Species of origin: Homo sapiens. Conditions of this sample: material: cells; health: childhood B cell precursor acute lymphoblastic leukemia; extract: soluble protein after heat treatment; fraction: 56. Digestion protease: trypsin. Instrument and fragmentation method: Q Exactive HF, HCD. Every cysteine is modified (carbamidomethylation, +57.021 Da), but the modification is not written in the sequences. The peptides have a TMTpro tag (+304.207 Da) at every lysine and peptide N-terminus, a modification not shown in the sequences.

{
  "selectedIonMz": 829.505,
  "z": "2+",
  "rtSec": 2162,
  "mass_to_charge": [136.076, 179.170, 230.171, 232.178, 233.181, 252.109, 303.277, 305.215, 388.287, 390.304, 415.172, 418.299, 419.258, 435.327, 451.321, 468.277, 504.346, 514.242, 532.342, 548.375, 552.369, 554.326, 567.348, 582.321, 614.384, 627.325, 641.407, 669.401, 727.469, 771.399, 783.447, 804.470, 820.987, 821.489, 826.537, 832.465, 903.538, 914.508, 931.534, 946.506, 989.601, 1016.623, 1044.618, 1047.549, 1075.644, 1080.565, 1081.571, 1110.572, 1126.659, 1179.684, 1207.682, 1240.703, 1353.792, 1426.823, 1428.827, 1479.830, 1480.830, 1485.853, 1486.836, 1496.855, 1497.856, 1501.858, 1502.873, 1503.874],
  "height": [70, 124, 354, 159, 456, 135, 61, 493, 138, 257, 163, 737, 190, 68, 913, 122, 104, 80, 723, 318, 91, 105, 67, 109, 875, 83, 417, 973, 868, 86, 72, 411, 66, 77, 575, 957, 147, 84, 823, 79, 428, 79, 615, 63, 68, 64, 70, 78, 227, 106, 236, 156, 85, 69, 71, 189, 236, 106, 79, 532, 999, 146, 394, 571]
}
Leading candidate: LNHYVLYK (confident, 99%)
Elemental formula: C67[13C]14H126N14[15N]4O18
Bond coverage: 7 of 7
Taxon: Homo sapiens
Order not fixed by the main ion series: none
Identified fragments: 136.076 imm(Y) | 252.109 internal-NH | 305.215 whole tag | 390.304 a1 | 415.172 internal-NHY | 418.299 b1 | 451.321 y1 | 504.346 a2 | 514.242 internal-NHYV | 532.342 b2 | 614.384 y2 | 641.407 a3 | 669.401 b3 | 727.469 y3 | 804.470 a4 | 820.987 p-NH3++ | 821.489 p-NH3++ isotope | 826.537 y4 | 832.465 b4 | 903.538 a5 | 914.508 b5-NH3 | 931.534 b5 | 989.601 y5 | 1016.623 a6 | 1044.618 b6 | 1126.659 y6 | 1179.684 a7 | 1207.682 b7 | 1240.703 y7